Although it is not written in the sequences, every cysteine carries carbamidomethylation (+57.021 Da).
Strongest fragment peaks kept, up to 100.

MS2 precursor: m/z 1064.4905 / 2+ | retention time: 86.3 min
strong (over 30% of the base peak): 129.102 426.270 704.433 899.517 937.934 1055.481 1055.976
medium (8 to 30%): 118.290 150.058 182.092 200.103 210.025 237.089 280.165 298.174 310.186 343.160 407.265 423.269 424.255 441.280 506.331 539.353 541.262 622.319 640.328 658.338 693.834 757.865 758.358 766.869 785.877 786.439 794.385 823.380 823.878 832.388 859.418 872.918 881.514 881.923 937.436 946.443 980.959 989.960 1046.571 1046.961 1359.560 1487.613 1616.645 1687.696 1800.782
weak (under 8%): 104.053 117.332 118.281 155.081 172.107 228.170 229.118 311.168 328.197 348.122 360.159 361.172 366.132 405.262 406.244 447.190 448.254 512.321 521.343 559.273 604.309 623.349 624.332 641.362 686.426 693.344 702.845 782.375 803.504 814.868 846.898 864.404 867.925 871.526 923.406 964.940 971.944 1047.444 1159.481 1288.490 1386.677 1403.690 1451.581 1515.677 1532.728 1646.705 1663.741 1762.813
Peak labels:
* 150.06 = y(1) +M
* 237.09 = y(2) +S
* 366.13 = y(3) +E
* 1159.48 = y(9)
* 1359.56 = y(11) +AE
* 1487.61 = y(12) +Q
* 1616.65 = y(13) +E
* 1687.70 = y(14) +A
* 1800.78 = y(15) +L
* 964.94 = y(16) 2+ +K
* 200.10 = b(2) +QA
* 328.20 = b(3) +K
* 441.28 = b(4) +L
* 512.32 = b(5) +A
* 641.36 = b(6) +E
* 1403.69 = b(12)
* 1532.73 = b(13) +E
* 766.87 = b(13) 2+
* 832.39 = b(14) 2+ +M
* 881.92 = b(15) 2+ +V
* 946.44 = b(16) 2+ +E
* 989.96 = b(17) 2+ +S
* 348.12 = y(3)-H2O
* 447.19 = y(4)-H2O
* 182.09 = b(2)-H2O
* 310.19 = b(3)-H2O
* 311.17 = b(3)-NH3
* 423.27 = b(4)-H2O
* 424.26 = b(4)-NH3
* 623.35 = b(6)-H2O
* 624.33 = b(6)-NH3
* 693.34 = b(12)-H2O 2+
* 693.83 = b(12)-NH3 2+
* 757.87 = b(13)-H2O 2+
* 758.36 = b(13)-NH3 2+
* 823.38 = b(14)-H2O 2+
* 823.88 = b(14)-NH3 2+
* 872.92 = b(15)-H2O 2+
* 937.44 = b(16)-H2O 2+
* 937.93 = b(16)-NH3 2+
* 980.96 = b(17)-H2O 2+
* 172.11 = a(2)
* 1055.48 = precursor-H2O 2+
* 1055.98 = precursor-NH3 2+
* 229.12 = internal VE
* 360.16 = internal EMV
* 104.05 = imm(M)
First choice: QAKLAEQAERYDEMVESM 0.99
PTMs: none
Chemical formula: C88H142N24O33S2
Calculated monoisotopic mass: 2126.9613 Da
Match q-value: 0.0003
Source protein: 14-3-3 protein epsilon (YWHAE, P62258)
Protein positions: 10-27
Taxon: Homo sapiens
Cleavage: one end was not made by the enzyme

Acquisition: Species of origin: Homo sapiens. Sarkosyl-insoluble filaments were extracted from cortex of individuals with FTLD-TDP Type C and analysed by chymotryptic peptide mass spectrometry. The aim was to identify the proteins that make up the filaments, including ANXA11 together with TDP-43. Runs are STAGE-tip peptide fractions from two individuals. Cleaved with chymotrypsin. The fragmentation method was HCD, and the measurements were made on Q Exactive Plus.